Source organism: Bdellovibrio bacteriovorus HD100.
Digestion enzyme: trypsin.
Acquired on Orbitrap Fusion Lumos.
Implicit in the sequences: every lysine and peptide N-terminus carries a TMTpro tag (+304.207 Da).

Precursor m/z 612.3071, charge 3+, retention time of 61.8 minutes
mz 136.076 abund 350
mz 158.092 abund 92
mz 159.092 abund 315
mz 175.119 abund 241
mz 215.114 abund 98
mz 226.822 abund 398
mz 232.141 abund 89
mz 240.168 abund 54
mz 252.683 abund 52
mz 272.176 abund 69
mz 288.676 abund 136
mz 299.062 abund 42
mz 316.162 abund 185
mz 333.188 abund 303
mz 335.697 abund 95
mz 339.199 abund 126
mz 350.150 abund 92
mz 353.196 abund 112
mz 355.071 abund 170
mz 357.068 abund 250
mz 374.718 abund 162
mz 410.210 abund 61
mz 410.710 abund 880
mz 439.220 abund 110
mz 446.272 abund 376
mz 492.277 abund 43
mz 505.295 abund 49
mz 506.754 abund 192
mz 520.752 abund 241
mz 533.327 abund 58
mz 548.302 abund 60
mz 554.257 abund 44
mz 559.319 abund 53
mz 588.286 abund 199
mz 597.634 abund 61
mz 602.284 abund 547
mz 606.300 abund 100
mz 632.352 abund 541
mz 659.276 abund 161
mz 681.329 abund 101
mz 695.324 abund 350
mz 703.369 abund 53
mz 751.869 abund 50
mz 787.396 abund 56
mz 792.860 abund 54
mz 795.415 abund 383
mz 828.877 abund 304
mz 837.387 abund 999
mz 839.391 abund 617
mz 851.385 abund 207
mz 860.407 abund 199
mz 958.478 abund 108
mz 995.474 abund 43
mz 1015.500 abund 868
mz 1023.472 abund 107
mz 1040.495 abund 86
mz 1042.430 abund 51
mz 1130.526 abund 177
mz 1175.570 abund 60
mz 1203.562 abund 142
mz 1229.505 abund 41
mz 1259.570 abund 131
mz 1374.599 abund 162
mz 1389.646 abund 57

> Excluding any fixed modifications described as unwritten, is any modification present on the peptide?
No, none to report.

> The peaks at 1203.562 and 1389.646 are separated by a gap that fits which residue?
Observed 186.084, residue mass 186.079, matched to tryptophan (W).

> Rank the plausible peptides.
1) RDEDGYYWITGR	high

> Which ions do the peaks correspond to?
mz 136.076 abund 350 [imm(Y)]
mz 158.092 abund 92 [y1-NH3]
mz 159.092 abund 315 [imm(W)]
mz 175.119 abund 241 [y1]
mz 215.114 abund 98 [y2-NH3]
mz 226.822 abund 398 [?]
mz 232.141 abund 89 [y2]
mz 240.168 abund 54 [?]
mz 252.683 abund 52 [?]
mz 272.176 abund 69 [?]
mz 288.676 abund 136 [b2^2]
mz 299.062 abund 42 [?]
mz 316.162 abund 185 [y3-NH3]
mz 333.188 abund 303 [y3]
mz 335.697 abund 95 [?]
mz 339.199 abund 126 [?]
mz 350.150 abund 92 [int YW]
mz 353.196 abund 112 [b3^2]
mz 355.071 abund 170 [?]
mz 357.068 abund 250 [?]
mz 374.718 abund 162 [?]
mz 410.210 abund 61 [?]
mz 410.710 abund 880 [b4^2]
mz 439.220 abund 110 [b5^2]
mz 446.272 abund 376 [y4]
mz 492.277 abund 43 [?]
mz 505.295 abund 49 [?]
mz 506.754 abund 192 [?]
mz 520.752 abund 241 [b6^2]
mz 533.327 abund 58 [?]
mz 548.302 abund 60 [?]
mz 554.257 abund 44 [?]
mz 559.319 abund 53 [b2-NH3]
mz 588.286 abund 199 [?]
mz 597.634 abund 61 [?]
mz 602.284 abund 547 [b7^2]
mz 606.300 abund 100 [precursor-H2O^3]
mz 632.352 abund 541 [y5]
mz 659.276 abund 161 [?]
mz 681.329 abund 101 [?]
mz 695.324 abund 350 [b8^2]
mz 703.369 abund 53 [?]
mz 751.869 abund 50 [b9^2]
mz 787.396 abund 56 [?]
mz 792.860 abund 54 [?]
mz 795.415 abund 383 [y6]
mz 828.877 abund 304 [?]
mz 837.387 abund 999 [?]
mz 839.391 abund 617 [?]
mz 851.385 abund 207 [?]
mz 860.407 abund 199 [b5-NH3]
mz 958.478 abund 108 [y7]
mz 995.474 abund 43 [?]
mz 1015.500 abund 868 [y8]
mz 1023.472 abund 107 [b6-NH3]
mz 1040.495 abund 86 [b6]
mz 1042.430 abund 51 [?]
mz 1130.526 abund 177 [y9]
mz 1175.570 abund 60 [a7]
mz 1203.562 abund 142 [b7]
mz 1229.505 abund 41 [?]
mz 1259.570 abund 131 [y10]
mz 1374.599 abund 162 [y11]
mz 1389.646 abund 57 [b8]